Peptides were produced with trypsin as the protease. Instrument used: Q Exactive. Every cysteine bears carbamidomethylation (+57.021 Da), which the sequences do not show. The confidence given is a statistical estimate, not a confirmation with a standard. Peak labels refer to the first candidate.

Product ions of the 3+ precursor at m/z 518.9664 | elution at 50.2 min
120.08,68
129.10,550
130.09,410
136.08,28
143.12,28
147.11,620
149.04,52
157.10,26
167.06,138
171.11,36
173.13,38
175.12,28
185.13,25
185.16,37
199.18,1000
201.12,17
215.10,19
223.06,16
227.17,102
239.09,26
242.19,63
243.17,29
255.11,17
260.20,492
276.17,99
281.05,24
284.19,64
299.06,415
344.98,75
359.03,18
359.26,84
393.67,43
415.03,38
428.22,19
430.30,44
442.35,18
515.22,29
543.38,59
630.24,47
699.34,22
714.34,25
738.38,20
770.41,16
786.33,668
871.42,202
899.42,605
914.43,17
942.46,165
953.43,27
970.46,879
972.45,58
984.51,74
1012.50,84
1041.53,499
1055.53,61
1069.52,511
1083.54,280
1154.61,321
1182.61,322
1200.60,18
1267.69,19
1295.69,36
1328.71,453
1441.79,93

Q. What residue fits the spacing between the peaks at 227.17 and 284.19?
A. The match is glycine (G): gap 57.02, residue mass 57.02.

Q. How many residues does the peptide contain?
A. Residue count: 14.

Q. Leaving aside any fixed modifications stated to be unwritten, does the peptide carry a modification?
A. None to report.

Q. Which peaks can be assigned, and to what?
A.
129.10 y1-H2O
130.09 y1-NH3
147.11 y1
199.18 a2
227.17 b2
242.19 y2-H2O
243.17 y2-NH3
260.20 y2
284.19 b3
359.26 y3
428.22 internal-GVDR
430.30 y4
515.22 internal-DREN
543.38 y5
984.51 a9
1012.50 b9
1154.61 y10-H2O
1267.69 a12
1295.69 b12
1328.71 y12
1441.79 y13

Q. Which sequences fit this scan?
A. IIGVDRENDLAVLK - very high

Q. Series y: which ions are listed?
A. y1, y2, y3, y4, y5, y12 and y13.